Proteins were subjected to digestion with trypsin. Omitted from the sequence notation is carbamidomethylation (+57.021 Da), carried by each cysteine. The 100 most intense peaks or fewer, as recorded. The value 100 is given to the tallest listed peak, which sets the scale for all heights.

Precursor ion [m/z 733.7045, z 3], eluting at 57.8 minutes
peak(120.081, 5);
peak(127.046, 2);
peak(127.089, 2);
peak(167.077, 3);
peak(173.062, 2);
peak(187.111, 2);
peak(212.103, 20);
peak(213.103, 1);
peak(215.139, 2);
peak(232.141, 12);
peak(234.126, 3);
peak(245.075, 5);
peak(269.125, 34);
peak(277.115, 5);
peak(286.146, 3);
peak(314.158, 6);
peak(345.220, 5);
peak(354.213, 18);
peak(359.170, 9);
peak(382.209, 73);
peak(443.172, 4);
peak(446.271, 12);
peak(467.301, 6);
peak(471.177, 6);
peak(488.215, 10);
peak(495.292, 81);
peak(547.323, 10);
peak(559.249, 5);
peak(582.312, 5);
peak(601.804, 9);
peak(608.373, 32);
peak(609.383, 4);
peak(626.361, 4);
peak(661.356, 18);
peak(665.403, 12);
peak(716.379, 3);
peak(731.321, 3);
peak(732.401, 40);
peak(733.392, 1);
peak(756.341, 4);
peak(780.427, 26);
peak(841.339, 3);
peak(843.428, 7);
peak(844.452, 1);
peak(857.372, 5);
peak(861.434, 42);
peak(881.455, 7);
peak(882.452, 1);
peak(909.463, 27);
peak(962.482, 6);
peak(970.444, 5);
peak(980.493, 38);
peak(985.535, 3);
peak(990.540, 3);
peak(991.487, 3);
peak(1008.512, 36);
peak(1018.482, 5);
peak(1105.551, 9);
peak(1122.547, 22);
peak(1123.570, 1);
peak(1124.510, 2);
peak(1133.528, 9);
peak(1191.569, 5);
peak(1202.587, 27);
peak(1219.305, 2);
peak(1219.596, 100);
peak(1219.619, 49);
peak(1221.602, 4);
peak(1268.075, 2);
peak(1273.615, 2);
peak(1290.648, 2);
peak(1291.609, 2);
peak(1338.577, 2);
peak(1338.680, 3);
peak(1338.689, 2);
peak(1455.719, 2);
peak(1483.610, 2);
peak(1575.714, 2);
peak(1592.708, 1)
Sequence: (+42.01)-PGGLLLGEEAPDFEANTTIGR
How sure: 90%
Mass error: +2.8 ppm | Matched intensity: 21% | Bond coverage: 8 of 20
Peak labels:
120.081 → imm(F)
232.141 → y2
345.220 → y3
446.271 → y4
547.323 → y5
601.804 → y11-H2O²⁺
661.356 → y6
843.428 → y8-H2O
861.434 → y8
991.487 → y9-NH3
1008.512 → y9
1191.569 → b12
1202.587 → y11-H2O
1273.615 → y12-H2O
1291.609 → y12
1338.680 → b13